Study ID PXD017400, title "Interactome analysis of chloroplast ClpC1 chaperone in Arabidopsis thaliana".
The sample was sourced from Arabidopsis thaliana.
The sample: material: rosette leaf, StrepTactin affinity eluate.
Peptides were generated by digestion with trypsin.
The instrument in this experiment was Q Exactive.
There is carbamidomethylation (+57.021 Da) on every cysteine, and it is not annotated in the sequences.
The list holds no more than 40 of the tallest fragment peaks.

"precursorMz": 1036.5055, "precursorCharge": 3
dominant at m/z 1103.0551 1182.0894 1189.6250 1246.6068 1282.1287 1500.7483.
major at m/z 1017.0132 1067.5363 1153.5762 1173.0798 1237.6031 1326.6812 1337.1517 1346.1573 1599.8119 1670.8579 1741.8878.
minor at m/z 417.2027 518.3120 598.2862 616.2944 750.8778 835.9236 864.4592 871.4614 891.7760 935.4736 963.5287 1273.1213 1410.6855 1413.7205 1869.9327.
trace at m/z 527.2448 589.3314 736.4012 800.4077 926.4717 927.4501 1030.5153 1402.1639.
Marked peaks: 417.2027 (b(4)), 527.2448 (b(5)-18), 589.3314 (y(7)), 598.2862 (b(6)-18), 616.2944 (b(6)), 736.4012 (y(8)), 750.8778 (y(16)^2), 800.4077 (y(17)^2), 835.9236 (y(18)^2), 864.4592 (y(10)), 926.4717 (y(20)-18^2), 935.4736 (y(20)^2), 963.5287 (y(11)), 1017.0132 (y(21)^2), 1067.5363 (y(22)^2), 1103.0551 (y(23)^2), 1153.5762 (y(24)^2), 1173.0798 (y(25)-18^2), 1182.0894 (y(25)^2), 1189.6250 (y(13)), 1237.6031 (y(26)-18^2), 1246.6068 (y(26)^2), 1273.1213 (y(27)-18^2), 1282.1287 (y(27)^2), 1326.6812 (y(14)), 1337.1517 (y(28)-18^2), 1346.1573 (y(28)^2), 1402.1639 (b(29)^2), 1410.6855 (y(29)^2), 1413.7205 (y(15)), 1500.7483 (y(16)), 1599.8119 (y(17)), 1670.8579 (y(18)), 1741.8878 (y(19)), 1869.9327 (y(20))
Likeliest peptide: TSVEQAEGTATYQAAVSSHPEVGAFAGGVSAK 99%
PTMs: none; Elemental formula: C133H207N37O49; Precursor error: +3.3 ppm; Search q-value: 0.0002; Neutral mass: 3106.495 Da; Order not shown by the fragments: T1-V3, P20-E21, G23-A24, A26-V29, S30-K32